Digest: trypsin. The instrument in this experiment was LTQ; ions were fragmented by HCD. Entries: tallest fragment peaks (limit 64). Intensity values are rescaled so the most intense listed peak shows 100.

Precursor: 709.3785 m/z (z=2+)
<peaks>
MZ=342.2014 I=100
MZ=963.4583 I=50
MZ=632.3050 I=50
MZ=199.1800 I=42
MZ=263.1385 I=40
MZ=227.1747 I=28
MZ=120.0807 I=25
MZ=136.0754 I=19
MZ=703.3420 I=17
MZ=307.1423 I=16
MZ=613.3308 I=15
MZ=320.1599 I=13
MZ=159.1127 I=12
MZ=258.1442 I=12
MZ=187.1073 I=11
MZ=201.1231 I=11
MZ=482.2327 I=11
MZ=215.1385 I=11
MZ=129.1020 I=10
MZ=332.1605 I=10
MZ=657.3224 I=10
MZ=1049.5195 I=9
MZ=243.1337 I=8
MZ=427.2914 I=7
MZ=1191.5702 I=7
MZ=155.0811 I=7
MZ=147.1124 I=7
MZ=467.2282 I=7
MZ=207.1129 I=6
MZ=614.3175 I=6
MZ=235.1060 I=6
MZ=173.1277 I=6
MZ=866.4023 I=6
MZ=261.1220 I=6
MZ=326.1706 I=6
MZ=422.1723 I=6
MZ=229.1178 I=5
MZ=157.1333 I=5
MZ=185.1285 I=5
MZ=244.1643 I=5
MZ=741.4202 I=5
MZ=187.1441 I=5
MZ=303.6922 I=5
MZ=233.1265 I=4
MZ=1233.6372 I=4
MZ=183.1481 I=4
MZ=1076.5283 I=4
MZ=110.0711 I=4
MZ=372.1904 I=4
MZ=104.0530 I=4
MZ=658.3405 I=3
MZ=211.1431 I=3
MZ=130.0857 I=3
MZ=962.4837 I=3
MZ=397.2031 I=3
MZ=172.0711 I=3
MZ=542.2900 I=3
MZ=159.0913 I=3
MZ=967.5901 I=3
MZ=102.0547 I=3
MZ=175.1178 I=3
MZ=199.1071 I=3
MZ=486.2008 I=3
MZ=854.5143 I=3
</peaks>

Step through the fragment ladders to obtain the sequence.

Precursor neutral mass is 1416.742 Da (m/z 709.3785, charge state 2+).

For the y series, read from the C-terminus and start from water plus a proton (19.018):
y1 147.1124: +128.0946 = K
y2 307.1423: +160.0299 = C(+57.02)
y3 422.1723: +115.0300 = D
y5 632.3050: +210.1327 = a gap consistent with L/I + P
y6 703.3420: +71.0370 = A
y7 866.4023: +163.0603 = Y
y8 963.4583: +97.0560 = P
y10 1191.5702: +228.1119 = a gap consistent with D + L/I, or E + V, or M + P
Whole peptide (MH+) minus the last y ion: 226.18 = maybe L/I + L/I

b ladder, read from the N-terminal end, beginning with a proton (1.007):
b2 227.1747: +226.1674 = maybe L/I + L/I
b3 342.2014: +115.0267 = D

From b 342.2014, y 963.4583 and the neutral mass: 113.10 = L/I

Together the steps give <gap 226.1674>DLPYA<gap 210.1327>DC(cam)K, with each open stretch written as its mass. Any L could be I.

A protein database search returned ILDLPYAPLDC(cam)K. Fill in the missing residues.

226.1674 Da is IL, whose residues add up to 226.168.
210.1327 Da is PL, whose residues add up to 210.137.
Its calculated mass is 1416.732 Da, and the precursor gives 1416.742.

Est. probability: 0.90
Peak labels:
ion	m/z
y(1)+ +K	147.1124
y(2)+ +C(cam)	307.1423
y(3)+ +D	422.1723
y(5)+ +PL	632.3050
y(6)+ +A	703.3420
y(7)+ +Y	866.4023
y(8)+ +P	963.4583
y(8)++	482.2327
y(10)+ +DL	1191.5702
b(2)+ +IL	227.1747
b(3)+ +D	342.2014
y(1)-H2O+	129.1020
y(1)-NH3+	130.0857
a(2)+	199.1800
int(LP-CO)	183.1481
int(LD-CO)	201.1231
int(YA-CO)	207.1129
int(LP)	211.1431
int(LD)	229.1178
int(PY-CO)	233.1265
int(YA)	235.1060
int(PY)	261.1220
int(DLP)	326.1706
int(PYA)	332.1605
int(PLDC(cam))	486.2008
int(PYAPLD)	657.3224
immonium Y	136.0754